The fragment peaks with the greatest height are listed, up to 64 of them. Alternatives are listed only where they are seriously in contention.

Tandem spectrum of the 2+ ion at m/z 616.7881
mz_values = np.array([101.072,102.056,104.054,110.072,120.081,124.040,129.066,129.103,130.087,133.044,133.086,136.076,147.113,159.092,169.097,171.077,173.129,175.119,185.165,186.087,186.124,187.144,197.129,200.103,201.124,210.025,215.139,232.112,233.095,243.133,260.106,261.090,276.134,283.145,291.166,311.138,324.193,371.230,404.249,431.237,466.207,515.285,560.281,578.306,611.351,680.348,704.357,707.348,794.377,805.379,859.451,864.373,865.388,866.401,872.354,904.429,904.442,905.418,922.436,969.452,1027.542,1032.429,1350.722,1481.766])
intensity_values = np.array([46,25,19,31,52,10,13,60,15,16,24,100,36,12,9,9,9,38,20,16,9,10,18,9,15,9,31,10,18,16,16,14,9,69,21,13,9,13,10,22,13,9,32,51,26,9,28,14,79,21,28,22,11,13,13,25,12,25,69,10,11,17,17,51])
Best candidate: YFQSEFGAQR 99%
Modified residues: none
Chemical formula: C56H77N15O17
Calculated mass: 1231.5622 Da
Precursor mass error: -0.4 ppm
Matched intensity: 42%
Cleavages seen: 6 of 9
Neutral mass: 1231.562 Da
Order taken from the database: Y1-F2, G7-Q9
Identified fragments: 136.076 = imm Y, 794.377 = y7, 922.436 = y8, 283.145 = a2, 120.081 = imm F, 578.306 = y5, 101.072 = imm Q, 175.119 = y1, 905.418 = y8-NH3, 904.429 = y8-H2O, 102.056 = imm E, 431.237 = y4, 707.348 = y6, 311.138 = b2, 276.134 = int. FGA

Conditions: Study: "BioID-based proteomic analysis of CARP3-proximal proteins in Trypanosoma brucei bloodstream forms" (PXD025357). In terms of species, the sample is from Trypanosoma brucei. Recorded for this sample: material: cells; time: bloodstream form. For digestion, trypsin was used. For these measurements the instrument was Q Exactive. Fragments with a clear isotope pattern were recalculated as singly charged ions.